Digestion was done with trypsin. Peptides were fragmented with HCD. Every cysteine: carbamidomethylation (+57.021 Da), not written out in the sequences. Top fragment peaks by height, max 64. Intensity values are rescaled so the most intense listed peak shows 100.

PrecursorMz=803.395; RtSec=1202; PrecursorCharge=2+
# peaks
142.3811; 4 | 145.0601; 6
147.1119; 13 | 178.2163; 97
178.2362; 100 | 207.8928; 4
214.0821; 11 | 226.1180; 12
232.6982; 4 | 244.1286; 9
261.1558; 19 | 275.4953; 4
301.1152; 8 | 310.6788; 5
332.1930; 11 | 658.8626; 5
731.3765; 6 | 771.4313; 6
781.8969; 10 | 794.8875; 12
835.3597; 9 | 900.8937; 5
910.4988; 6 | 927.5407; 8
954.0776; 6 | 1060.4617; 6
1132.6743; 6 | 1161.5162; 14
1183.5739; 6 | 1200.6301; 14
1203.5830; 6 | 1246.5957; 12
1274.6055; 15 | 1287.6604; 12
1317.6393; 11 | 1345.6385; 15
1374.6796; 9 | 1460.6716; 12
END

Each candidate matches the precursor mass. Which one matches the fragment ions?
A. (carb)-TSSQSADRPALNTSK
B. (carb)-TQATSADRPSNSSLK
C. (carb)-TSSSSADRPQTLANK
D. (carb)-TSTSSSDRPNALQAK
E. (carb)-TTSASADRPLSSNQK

Answer: C

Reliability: 90%
Peaks accounted for: y2 = 261.16, b12 = 1274.61, b13 = 1345.64, b11 = 1161.52, y11 = 1200.63, y1 = 147.11, precursor-NH3++ = 794.89, a12 = 1246.60, internal-PQ = 226.12, y12 = 1287.66, y3 = 332.19, b2-H2O = 214.08, a13 = 1317.64, y13 = 1374.68, y2-NH3 = 244.13, b8 = 835.36, b3-H2O = 301.12, y8 = 927.54, b1 = 145.06, y14++ = 731.38, y8-NH3 = 910.50, b10 = 1060.46, y7 = 771.43